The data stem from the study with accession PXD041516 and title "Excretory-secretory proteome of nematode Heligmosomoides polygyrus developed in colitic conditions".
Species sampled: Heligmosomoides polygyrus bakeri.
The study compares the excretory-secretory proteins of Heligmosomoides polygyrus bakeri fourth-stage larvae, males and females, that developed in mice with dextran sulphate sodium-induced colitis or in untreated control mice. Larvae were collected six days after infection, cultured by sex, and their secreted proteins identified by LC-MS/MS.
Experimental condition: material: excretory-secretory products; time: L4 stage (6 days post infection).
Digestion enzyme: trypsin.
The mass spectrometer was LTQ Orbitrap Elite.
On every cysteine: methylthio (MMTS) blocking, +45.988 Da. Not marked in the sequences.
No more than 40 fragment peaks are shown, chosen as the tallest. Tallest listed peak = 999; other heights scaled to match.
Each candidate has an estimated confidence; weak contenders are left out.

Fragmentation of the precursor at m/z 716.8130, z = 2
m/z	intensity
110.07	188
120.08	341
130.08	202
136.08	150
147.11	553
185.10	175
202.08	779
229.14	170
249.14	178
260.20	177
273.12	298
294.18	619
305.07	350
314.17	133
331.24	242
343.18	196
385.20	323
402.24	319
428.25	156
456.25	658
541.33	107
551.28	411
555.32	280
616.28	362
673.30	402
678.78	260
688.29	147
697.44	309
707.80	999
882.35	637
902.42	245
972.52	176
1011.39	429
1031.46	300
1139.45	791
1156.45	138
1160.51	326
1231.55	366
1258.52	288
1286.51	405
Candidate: SNAEETLDEQFK plus a sodium ion in place of a proton (+21.982 Da), site not determined (90%)
Observed mass: 1431.611 Da
Peak identities: y1 +K 147.11 | y2 +F 294.18 | y4 +EQ 551.28 | y5 +D[+21.9819] 688.29 | y7 +TL 902.42 | y8 +E 1031.46 | y9 +E 1160.51 | y10 +A 1231.55 | y10^2+ 616.28 | y11^2+ +N 673.30 | b2 +SN 202.08 | b3 +A 273.12 | b8 882.35 | b9 +E 1011.39 | b10 +Q 1139.45 | b11 +F 1286.51 | a11 1258.52 | precursor-H2O^2+ 707.80 | Imm-F 120.08